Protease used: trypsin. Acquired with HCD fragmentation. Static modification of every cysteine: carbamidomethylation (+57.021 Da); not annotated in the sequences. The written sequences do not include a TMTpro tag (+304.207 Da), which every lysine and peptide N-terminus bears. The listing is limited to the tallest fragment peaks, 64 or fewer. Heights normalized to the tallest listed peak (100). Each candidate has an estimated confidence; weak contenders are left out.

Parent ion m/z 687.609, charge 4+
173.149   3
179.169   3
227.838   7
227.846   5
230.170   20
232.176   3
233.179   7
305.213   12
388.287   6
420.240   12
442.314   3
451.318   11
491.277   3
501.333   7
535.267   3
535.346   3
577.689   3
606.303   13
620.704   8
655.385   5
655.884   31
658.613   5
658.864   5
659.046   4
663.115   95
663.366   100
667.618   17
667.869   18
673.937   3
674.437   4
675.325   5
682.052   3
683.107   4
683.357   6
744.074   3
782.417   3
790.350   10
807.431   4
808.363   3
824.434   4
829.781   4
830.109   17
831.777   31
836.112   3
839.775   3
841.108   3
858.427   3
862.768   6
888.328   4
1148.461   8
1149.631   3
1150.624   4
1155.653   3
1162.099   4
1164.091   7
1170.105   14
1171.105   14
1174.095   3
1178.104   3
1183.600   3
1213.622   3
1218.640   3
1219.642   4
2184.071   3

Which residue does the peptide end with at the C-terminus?
K (lysine).

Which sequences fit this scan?
DADS[Phospho]DENDKGEKK (confidence 0.99)

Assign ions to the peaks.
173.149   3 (?)
179.169   3 (?)
227.838   7 (?)
227.846   5 (?)
230.170   20 (?)
232.176   3 (?)
233.179   7 (?)
305.213   12 (cleaved tag)
388.287   6 (?)
420.240   12 (b1)
442.314   3 (y2^2)
451.318   11 (y1)
491.277   3 (b2)
501.333   7 (y5^3)
535.267   3 (?)
535.346   3 (y4^2)
577.689   3 (y7^3)
606.303   13 (b3)
620.704   8 (y8^3)
655.385   5 (?)
655.884   31 (?)
658.613   5 (?)
658.864   5 (?)
659.046   4 (y9^3)
663.115   95 (p-H3PO4^4)
663.366   100 (p-H3PO4^4+i)
667.618   17 (?)
667.869   18 (?)
673.937   3 (?)
674.437   4 (?)
675.325   5 (b4-H3PO4)
682.052   3 (?)
683.107   4 (p-H2O^4)
683.357   6 (p-NH3^4)
744.074   3 (?)
782.417   3 (?)
790.350   10 (b5-H3PO4)
807.431   4 (?)
808.363   3 (?)
824.434   4 (?)
829.781   4 (?)
830.109   17 (?)
831.777   31 (?)
836.112   3 (?)
839.775   3 (?)
841.108   3 (?)
858.427   3 (?)
862.768   6 (?)
888.328   4 (b5)
1148.461   8 (b8-H3PO4)
1149.631   3 (?)
1150.624   4 (?)
1155.653   3 (?)
1162.099   4 (?)
1164.091   7 (?)
1170.105   14 (?)
1171.105   14 (?)
1174.095   3 (?)
1178.104   3 (?)
1183.600   3 (?)
1213.622   3 (?)
1218.640   3 (?)
1219.642   4 (?)
2184.071   3 (?)

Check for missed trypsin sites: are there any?
Yes, 2: after K9 and K12.